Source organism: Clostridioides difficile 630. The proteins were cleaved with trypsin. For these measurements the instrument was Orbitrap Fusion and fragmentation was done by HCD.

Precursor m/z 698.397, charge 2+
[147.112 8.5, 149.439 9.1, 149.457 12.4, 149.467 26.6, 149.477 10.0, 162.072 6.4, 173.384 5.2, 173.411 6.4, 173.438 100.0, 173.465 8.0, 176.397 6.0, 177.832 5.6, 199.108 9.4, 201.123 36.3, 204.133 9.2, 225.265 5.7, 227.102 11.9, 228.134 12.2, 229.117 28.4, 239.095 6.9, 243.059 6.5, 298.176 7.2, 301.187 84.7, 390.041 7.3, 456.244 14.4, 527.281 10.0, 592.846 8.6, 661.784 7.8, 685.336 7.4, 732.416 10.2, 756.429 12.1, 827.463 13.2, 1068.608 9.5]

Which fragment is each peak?
147.112 → y1
204.133 → y2
301.187 → y3
756.429 → y8
827.463 → y9
1068.608 → y12
229.117 → b2
456.244 → b5
201.123 → a2
228.134 → internal-VGA

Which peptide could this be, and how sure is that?
DIVGAIAGEVGIPGK (high)

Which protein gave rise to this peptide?
ATP-dependent RNA helicase CshA (CD630_07610, Q189V7), residues 475 to 489.

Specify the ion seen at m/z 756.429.
m/z 756.429 = y8; the last 8 residues (GEVGIPGK), charge 1+.

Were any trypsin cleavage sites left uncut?
Zero.

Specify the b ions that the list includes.
b2 and b5.